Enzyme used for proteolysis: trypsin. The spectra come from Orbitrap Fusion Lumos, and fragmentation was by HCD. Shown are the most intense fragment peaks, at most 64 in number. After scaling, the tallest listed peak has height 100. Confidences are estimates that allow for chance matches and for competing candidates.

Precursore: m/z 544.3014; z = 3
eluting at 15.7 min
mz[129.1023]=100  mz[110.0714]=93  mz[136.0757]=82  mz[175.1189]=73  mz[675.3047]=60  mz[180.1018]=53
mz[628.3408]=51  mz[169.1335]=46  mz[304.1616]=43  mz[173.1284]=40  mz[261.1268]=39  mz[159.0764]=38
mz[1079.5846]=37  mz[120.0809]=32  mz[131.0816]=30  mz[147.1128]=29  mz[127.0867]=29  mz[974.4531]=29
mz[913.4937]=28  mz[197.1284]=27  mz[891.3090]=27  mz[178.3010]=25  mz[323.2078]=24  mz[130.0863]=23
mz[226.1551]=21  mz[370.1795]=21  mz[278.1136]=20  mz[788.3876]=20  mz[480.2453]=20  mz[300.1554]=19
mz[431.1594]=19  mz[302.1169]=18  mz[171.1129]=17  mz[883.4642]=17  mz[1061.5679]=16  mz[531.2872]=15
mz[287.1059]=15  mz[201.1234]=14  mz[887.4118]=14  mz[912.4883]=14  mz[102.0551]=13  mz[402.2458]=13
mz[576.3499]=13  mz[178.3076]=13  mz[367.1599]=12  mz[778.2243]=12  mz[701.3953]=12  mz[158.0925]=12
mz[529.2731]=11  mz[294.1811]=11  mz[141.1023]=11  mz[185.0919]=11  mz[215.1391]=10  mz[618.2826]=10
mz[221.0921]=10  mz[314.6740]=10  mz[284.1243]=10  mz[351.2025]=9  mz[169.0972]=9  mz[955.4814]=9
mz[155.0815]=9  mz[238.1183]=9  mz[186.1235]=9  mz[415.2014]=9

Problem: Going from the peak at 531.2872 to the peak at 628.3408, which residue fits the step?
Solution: Gap: 97.0536 | Match: proline (P) | Residue mass: 97.0528

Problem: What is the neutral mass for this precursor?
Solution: Applying (m/z − 1.00728) × 3 yields 1629.882 Da.

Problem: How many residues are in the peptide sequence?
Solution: The peptide has 16 residues.

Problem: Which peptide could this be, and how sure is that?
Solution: SAAPPKPVGPTPEVQR, secure, 99%

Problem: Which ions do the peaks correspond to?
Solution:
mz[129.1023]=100 [unassigned]  mz[110.0714]=93 [unassigned]  mz[136.0757]=82 [unassigned]  mz[175.1189]=73 [y1]  mz[675.3047]=60 [unassigned]  mz[180.1018]=53 [unassigned]
mz[628.3408]=51 [y5]  mz[169.1335]=46 [unassigned]  mz[304.1616]=43 [unassigned]  mz[173.1284]=40 [unassigned]  mz[261.1268]=39 [unassigned]  mz[159.0764]=38 [b2]
mz[1079.5846]=37 [y10]  mz[120.0809]=32 [unassigned]  mz[131.0816]=30 [a2]  mz[147.1128]=29 [unassigned]  mz[127.0867]=29 [unassigned]  mz[974.4531]=29 [unassigned]
mz[913.4937]=28 [unassigned]  mz[197.1284]=27 [unassigned]  mz[891.3090]=27 [unassigned]  mz[178.3010]=25 [unassigned]  mz[323.2078]=24 [int. PPK]  mz[130.0863]=23 [unassigned]
mz[226.1551]=21 [unassigned]  mz[370.1795]=21 [unassigned]  mz[278.1136]=20 [unassigned]  mz[788.3876]=20 [unassigned]  mz[480.2453]=20 [unassigned]  mz[300.1554]=19 [unassigned]
mz[431.1594]=19 [unassigned]  mz[302.1169]=18 [unassigned]  mz[171.1129]=17 [unassigned]  mz[883.4642]=17 [y8]  mz[1061.5679]=16 [y10-H2O]  mz[531.2872]=15 [y4]
mz[287.1059]=15 [unassigned]  mz[201.1234]=14 [unassigned]  mz[887.4118]=14 [unassigned]  mz[912.4883]=14 [unassigned]  mz[102.0551]=13 [Imm-E]  mz[402.2458]=13 [y3]
mz[576.3499]=13 [int. PPKPVG]  mz[178.3076]=13 [unassigned]  mz[367.1599]=12 [unassigned]  mz[778.2243]=12 [unassigned]  mz[701.3953]=12 [y13²⁺]  mz[158.0925]=12 [y1-NH3]
mz[529.2731]=11 [unassigned]  mz[294.1811]=11 [unassigned]  mz[141.1023]=11 [unassigned]  mz[185.0919]=11 [unassigned]  mz[215.1391]=10 [unassigned]  mz[618.2826]=10 [unassigned]
mz[221.0921]=10 [unassigned]  mz[314.6740]=10 [y5²⁺]  mz[284.1243]=10 [unassigned]  mz[351.2025]=9 [int. PVGP]  mz[169.0972]=9 [unassigned]  mz[955.4814]=9 [unassigned]
mz[155.0815]=9 [unassigned]  mz[238.1183]=9 [unassigned]  mz[186.1235]=9 [unassigned]  mz[415.2014]=9 [unassigned]

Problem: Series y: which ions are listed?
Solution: y1, y3, y4, y5, y8, y10 and y13.